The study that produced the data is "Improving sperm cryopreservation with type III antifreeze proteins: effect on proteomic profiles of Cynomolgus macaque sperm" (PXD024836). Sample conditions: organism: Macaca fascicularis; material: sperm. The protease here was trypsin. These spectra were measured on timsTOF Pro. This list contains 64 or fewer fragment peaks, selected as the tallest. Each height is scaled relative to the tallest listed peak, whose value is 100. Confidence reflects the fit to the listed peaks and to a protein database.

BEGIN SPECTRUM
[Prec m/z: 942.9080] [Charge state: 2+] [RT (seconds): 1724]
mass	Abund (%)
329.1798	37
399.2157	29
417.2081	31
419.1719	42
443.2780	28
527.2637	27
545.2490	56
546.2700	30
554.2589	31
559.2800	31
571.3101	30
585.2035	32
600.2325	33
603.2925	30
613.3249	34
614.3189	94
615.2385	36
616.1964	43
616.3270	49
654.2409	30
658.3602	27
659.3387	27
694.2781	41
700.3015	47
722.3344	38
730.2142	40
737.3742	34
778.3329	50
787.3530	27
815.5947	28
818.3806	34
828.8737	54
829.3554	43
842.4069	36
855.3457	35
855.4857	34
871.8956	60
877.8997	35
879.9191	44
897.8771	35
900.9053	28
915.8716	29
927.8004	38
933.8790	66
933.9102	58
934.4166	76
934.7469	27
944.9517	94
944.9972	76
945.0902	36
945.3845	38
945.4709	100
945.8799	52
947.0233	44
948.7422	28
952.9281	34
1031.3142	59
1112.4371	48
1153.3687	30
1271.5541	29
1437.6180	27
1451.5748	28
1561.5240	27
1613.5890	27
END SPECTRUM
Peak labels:
  700.30 y6
  787.35 y7
  778.33 y14++
  658.36 b6
  527.26 b5-H2O
  933.91 prec-H2O++
  934.42 prec-NH3++
Sequences that fit:
  MVVSQIDGHMSGQMVEH - weak, 55%
Precursor neutral mass: 1883.801 Da